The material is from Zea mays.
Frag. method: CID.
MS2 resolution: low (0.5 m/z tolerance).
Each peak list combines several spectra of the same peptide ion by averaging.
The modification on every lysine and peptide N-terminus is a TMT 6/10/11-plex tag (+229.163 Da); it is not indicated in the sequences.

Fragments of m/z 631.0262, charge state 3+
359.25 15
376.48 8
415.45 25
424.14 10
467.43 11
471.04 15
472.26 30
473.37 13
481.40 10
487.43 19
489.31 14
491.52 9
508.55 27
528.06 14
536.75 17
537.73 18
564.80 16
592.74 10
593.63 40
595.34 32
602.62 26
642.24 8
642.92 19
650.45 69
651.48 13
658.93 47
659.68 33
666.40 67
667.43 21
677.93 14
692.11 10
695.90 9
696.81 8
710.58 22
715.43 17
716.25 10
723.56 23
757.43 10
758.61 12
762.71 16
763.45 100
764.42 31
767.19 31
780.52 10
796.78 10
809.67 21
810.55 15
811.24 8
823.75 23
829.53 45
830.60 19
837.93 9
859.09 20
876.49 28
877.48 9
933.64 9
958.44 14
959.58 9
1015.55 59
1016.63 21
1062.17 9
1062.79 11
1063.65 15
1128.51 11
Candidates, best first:
#1 VSAYLLGEYGHLLAR: very high, 99%
Share of listed intensity explained: 59%
Residues whose order the peaks leave open: V1-A3, G10-H11
Matched peaks:
- y(3), 359.25
- y(7)++, 415.45
- b(7)++, 467.43
- y(4), 472.26
- y(4) 13C, 473.37
- b(3), 487.43
- y(9)++, 508.55
- y(10)++, 564.80
- b(4), 650.45
- b(4) 13C, 651.48
- y(6), 666.40
- y(6) 13C, 667.43
- b(11)++, 710.58
- b(5), 763.45
- b(5) 13C, 764.42
- b(12)++, 767.19
- b(13)++, 823.75
- y(7), 829.53
- y(7) 13C, 830.60
- b(14)++, 859.09
- b(6), 876.49
- b(6) 13C, 877.48
- b(7), 933.64
- y(8), 958.44
- y(8) 13C, 959.58
- y(9), 1015.55
- y(9) 13C, 1016.63
- b(8), 1062.79
- y(10), 1128.51